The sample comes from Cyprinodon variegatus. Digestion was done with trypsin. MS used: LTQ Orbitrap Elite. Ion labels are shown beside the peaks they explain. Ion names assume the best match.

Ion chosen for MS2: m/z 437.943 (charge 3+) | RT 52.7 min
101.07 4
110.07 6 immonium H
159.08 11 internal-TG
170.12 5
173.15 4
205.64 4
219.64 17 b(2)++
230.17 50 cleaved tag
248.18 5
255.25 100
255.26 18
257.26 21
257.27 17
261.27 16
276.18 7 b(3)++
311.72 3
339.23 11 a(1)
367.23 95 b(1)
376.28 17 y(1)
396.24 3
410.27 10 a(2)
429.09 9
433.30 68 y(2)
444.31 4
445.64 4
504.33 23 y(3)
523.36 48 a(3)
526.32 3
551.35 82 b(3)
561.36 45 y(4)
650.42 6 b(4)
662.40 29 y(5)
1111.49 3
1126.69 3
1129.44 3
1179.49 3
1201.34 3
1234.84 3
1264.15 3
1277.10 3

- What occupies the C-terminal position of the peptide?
  The residue is lysine (K).

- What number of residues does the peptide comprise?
  Number of residues: 9.

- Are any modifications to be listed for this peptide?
  Yes. On the peptide: a TMT 6/10/11-plex tag on the N-terminus and a TMT 6/10/11-plex tag on K9.

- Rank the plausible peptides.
  [TMT6plex]-HALVTGAGK[TMT6plex], firm, 99%

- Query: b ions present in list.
  b1, b2, b3 and b4.

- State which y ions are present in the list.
  y1, y2, y3, y4 and y5.

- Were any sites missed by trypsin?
  Zero.

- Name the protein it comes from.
  Dicarbonyl/L-xylulose reductase (A0A3Q2CP59), residues 9 to 17.